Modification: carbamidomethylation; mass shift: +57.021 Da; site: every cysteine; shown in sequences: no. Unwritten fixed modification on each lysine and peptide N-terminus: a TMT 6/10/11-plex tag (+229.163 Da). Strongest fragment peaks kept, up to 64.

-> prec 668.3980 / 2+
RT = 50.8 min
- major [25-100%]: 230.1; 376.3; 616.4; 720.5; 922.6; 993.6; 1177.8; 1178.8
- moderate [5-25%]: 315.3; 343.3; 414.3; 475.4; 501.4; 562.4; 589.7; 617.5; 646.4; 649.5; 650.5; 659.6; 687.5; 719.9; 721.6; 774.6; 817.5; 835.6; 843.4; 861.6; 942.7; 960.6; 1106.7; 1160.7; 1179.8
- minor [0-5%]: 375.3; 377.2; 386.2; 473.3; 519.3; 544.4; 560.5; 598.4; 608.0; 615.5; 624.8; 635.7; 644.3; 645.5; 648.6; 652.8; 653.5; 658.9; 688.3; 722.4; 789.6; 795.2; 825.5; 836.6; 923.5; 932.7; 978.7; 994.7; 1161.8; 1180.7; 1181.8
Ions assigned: 315.3 a1; 343.3 b1; 376.3 y1; 377.2 y1 iso1; 414.3 b2; 475.4 y2; 501.4 b3; 544.4 y3-H2O; 562.4 y3; 598.4 b4-H2O; 616.4 b4; 617.5 b4 iso1; 649.5 y4; 650.5 y4 iso1; 659.6 precursor-H2O²⁺; 687.5 b5; 688.3 b5 iso1; 720.5 y5; 721.6 y5 iso1; 774.6 b6; 817.5 y6-H2O; 835.6 y6; 836.6 y6 iso1; 861.6 b7; 922.6 y7; 923.5 y7 iso1; 932.7 a8; 942.7 b8-H2O; 960.6 b8; 993.6 y8; 994.7 y8 iso1
Suggested sequence: LASDASSVK
P(correct): 0.99
Modifications: only the fixed ones; Calculated mass: 1334.7811 Da; Cleavages seen: 8 of 8; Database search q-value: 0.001; Source protein: ATP-dependent translocase ABCB1 (Abcb1b, P06795); Neutral mass: 1334.781 Da; Order taken from the database: none

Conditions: Origin (species): Mus musculus. Sample details: strain: RAW 264.7; material: macrophage cells; extract: streptavidin enrichment of probe-crosslinked proteins. Protein digestion was performed with trypsin. Fragmentation used: CID. The fragment scans are low resolution (about ±0.5 m/z).